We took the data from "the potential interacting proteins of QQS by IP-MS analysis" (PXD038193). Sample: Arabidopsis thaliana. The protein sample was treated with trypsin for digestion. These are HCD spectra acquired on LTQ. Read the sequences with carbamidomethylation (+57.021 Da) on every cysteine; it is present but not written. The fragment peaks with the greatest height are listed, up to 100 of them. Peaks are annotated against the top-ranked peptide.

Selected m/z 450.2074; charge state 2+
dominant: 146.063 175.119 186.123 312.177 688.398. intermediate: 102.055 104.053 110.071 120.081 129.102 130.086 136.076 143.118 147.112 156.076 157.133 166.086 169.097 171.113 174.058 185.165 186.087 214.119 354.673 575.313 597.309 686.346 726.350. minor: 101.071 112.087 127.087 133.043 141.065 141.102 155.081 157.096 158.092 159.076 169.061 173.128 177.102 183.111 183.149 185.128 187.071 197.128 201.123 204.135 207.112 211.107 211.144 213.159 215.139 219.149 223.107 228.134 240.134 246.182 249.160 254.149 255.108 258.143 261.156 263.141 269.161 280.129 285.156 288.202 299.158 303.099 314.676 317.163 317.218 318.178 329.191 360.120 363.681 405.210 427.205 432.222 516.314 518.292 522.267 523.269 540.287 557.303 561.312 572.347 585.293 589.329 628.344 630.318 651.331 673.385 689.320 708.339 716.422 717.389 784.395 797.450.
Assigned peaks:
175.119: y1
312.177: y2
427.205: y3
540.287: y4
597.309: y5
299.158: y5²⁺
726.350: y6
363.681: y6²⁺
174.058: b1
303.099: b2
360.120: b3
158.092: y1-NH3
708.339: y6-H2O
354.673: y6-H2O²⁺
146.063: a1
102.055: immonium E
104.053: immonium M
110.071: immonium H
112.087: immonium R-NH3
Possible identities:
  [Acetyl]-MEGIDHR - 99%
Mods: acetylation on the N-terminus
Molecular formula: C36H58N12O13S
Monoisotopic mass: 898.3967 Da
Cleavages seen: 6 of 6